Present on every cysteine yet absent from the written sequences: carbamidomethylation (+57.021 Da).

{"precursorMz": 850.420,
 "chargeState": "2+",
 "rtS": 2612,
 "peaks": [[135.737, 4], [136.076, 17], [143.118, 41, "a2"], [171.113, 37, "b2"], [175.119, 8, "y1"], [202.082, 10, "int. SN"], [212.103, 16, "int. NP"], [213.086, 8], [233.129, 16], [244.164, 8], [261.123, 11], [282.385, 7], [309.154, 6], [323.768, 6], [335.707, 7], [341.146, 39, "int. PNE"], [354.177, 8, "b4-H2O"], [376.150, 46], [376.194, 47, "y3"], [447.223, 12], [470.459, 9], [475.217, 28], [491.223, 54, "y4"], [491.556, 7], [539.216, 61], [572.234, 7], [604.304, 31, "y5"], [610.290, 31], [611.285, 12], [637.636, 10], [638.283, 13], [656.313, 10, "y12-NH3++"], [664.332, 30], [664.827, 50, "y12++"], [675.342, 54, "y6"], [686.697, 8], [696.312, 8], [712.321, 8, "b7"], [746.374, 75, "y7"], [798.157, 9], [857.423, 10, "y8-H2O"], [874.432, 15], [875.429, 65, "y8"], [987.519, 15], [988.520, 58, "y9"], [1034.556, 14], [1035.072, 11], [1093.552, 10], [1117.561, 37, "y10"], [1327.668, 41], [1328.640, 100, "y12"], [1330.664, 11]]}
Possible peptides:
  GLSNPNELQ[Deamidated]AAIDSNR (0.60)
  GLSNPNELQAAIDSNR isolated at M+1 (0.25)
Species: Homo sapiens

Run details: Sample from Homo sapiens. The proteins underwent trypsin digestion. Fragmentation method: HCD.